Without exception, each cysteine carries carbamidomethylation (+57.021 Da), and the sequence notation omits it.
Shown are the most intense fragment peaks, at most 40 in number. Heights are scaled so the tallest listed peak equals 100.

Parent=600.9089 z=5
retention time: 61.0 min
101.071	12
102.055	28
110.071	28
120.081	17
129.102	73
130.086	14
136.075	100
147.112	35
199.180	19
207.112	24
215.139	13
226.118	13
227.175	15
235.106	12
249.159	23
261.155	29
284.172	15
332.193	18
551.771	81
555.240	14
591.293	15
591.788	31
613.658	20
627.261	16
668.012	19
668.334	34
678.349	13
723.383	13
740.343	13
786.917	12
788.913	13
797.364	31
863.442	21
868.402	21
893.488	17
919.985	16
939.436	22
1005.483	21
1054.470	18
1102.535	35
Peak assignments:
y1 +K: 147.112
y2 +H: 284.172
y11++: 678.349
y14++ +EQL: 863.442
y15++ +L: 919.985
y15+++: 613.658
y16+++ +Y: 668.012
y1-H2O: 129.102
y1-NH3: 130.086
b5-H2O: 555.240
b7-H2O: 797.364
a1: 102.055
imm. Q: 101.071
imm. H: 110.071
imm. Y: 136.075
Proposed peptides: {"EEEKGIELAYLEQLHGQHEAWLIHK": "strong, 90%"}
Monoisotopic mass: 2999.5141 Da | Bond coverage: 6 of 24 | Protein: Deoxyguanosine kinase, mitochondrial (DGUOK, Q16854) | Protein positions: 209-233 | Organism: Homo sapiens | Neutral mass: 2999.508 Da | Order not fixed by the main ion series: E1-A9, E12-L14, H15-I23

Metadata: Organism of origin: Homo sapiens. Sample conditions: material: ejaculated spermatozoa. Proteins were cut into peptides with trypsin. Ions fragmented via HCD.